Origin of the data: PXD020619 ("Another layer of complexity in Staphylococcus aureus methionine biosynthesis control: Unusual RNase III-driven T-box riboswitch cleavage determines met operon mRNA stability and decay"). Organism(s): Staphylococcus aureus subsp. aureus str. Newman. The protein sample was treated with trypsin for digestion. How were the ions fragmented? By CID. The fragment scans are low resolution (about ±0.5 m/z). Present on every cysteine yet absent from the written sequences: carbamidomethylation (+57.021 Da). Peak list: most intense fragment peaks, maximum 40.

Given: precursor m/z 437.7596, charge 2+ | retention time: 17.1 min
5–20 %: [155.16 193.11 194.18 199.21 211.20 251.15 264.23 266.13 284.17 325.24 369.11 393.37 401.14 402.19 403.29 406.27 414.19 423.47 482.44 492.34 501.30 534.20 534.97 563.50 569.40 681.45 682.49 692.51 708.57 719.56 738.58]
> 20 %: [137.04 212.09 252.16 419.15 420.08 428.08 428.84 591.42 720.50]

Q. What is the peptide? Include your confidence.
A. R[Label:13C(6)15N(4)]PEVVEK[Label:13C(6)15N(2)] (prob. 99%)

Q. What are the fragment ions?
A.
155.16 → y1+
264.23 → b2+
284.17 → y2+
393.37 → b3+
482.44 → y4+
492.34 → b4+
591.42 → b5+
692.51 → a6+
708.57 → y6+
720.50 → b6+

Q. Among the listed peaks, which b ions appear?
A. b2, b3, b4, b5 and b6.

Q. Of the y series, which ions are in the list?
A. y1, y2, y4 and y6.

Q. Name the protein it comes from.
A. Transcription elongation factor GreA (greA, A6QHF1), residues 29 to 35.

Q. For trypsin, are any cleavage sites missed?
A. No missed sites.